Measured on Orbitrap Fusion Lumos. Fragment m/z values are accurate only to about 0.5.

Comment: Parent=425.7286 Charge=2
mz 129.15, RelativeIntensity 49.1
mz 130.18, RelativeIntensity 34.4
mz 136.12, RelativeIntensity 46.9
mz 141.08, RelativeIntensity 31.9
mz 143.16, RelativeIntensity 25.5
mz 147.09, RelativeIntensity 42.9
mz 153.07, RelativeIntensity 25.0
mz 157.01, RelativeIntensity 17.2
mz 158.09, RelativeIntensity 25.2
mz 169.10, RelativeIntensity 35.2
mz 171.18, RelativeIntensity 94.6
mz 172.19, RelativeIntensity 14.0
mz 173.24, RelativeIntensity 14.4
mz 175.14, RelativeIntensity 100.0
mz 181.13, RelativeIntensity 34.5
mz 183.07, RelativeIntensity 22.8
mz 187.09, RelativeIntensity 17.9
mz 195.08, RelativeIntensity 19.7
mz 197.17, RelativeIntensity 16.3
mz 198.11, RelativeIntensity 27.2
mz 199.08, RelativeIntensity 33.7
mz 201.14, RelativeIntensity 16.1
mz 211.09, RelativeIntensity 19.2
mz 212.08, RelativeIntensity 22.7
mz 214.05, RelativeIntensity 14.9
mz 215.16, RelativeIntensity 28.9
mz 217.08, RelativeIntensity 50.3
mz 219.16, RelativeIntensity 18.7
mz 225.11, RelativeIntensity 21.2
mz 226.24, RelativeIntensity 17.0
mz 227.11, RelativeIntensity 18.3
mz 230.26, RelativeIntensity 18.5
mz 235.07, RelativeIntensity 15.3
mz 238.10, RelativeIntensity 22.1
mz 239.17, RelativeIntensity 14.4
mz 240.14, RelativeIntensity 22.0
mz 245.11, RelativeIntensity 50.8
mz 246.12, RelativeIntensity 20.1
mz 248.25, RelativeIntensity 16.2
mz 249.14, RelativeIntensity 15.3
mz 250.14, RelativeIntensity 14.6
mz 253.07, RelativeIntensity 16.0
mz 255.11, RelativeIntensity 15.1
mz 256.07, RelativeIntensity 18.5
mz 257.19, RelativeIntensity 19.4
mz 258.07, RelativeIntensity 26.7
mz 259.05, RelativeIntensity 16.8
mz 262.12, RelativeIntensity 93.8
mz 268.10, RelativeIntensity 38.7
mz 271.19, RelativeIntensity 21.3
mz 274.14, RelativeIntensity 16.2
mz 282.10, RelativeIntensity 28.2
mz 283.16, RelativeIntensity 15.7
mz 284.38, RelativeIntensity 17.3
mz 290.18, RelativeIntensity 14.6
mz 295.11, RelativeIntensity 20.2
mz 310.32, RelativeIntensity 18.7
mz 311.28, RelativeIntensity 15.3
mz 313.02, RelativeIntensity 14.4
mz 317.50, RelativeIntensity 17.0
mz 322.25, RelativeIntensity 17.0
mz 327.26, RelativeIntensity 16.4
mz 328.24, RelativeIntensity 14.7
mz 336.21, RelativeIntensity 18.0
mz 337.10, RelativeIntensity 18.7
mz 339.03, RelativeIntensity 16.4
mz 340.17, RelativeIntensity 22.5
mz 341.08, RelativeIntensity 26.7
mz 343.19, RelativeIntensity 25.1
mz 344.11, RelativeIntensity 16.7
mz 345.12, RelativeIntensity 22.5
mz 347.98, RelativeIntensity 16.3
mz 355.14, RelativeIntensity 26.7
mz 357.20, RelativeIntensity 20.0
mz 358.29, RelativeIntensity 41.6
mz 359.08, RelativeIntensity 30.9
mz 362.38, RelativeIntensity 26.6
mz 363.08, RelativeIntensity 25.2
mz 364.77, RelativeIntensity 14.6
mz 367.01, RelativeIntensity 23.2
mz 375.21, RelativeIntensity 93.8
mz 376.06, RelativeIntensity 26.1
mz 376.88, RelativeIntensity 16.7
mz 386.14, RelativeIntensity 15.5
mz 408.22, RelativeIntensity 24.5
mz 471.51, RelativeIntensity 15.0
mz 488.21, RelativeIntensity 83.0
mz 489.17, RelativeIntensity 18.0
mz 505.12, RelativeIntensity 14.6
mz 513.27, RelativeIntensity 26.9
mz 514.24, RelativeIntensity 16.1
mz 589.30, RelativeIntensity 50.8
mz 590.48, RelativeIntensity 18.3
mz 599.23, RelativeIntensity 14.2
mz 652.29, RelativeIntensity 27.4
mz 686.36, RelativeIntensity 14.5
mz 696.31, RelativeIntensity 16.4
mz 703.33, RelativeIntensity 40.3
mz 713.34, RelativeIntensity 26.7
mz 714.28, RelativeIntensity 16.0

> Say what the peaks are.
175.14 → y1
262.12 → y2
375.21 → y3
488.21 → y4
589.30 → y5
703.33 → y6
363.08 → b3
158.09 → y1-17
357.20 → y3-18
345.12 → b3-18
376.06 → y3+i
489.17 → y4+i
590.48 → y5+i

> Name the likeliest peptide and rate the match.
M(ox)NTLLSR [good, 85%]; M(ox)GSALLSR [speculative, 10%]

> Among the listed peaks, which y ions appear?
y1, y2, y3, y4, y5 and y6.

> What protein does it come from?
Signal peptidase complex subunit 3 (Spcs3, Q568Z4), residues 1 to 7.